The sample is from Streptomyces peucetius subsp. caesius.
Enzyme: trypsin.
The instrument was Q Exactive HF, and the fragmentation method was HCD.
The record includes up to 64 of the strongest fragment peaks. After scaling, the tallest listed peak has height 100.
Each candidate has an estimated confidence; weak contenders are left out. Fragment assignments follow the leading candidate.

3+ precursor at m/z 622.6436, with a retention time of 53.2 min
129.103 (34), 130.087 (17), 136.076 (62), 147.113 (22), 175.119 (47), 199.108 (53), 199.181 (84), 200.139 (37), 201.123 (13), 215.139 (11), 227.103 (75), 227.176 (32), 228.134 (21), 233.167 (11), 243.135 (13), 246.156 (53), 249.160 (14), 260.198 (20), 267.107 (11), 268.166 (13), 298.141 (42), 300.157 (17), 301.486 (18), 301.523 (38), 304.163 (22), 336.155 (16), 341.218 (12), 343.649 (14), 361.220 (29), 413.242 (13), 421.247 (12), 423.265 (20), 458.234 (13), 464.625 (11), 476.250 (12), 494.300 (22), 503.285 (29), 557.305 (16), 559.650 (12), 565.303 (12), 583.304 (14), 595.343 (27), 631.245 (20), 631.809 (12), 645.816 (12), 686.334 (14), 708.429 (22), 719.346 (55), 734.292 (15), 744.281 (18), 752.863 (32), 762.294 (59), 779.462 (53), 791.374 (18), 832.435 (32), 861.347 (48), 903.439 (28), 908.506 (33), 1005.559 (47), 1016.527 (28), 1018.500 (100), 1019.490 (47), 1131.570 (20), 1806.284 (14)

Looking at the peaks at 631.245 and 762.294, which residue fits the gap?
The interval measures 131.049 and matches methionine (M), residue mass 131.040.

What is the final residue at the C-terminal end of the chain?
Lysine, symbol K.

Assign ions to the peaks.
y(1) +K: 147.11
y(2) +I: 260.20
y(3) +Y: 423.27
y(4) +A: 494.30
y(5) +T: 595.34
y(6) +L: 708.43
y(7) +A: 779.46
y(8) +E: 908.51
y(9) +P: 1005.56
y(9) 2+: 503.29
b(6): 631.25
b(7) +M: 762.29
b(8) +V: 861.35
y(1)-H2O: 129.10
y(1)-NH3: 130.09
b(7)-H2O: 744.28
a(7): 734.29
PEA internal: 298.14
TAY internal: 336.16
PEALTA internal: 583.30
Imm-Y: 136.08

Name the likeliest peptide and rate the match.
YGEHSGMVPEALTAYIK
Conf.: 0.99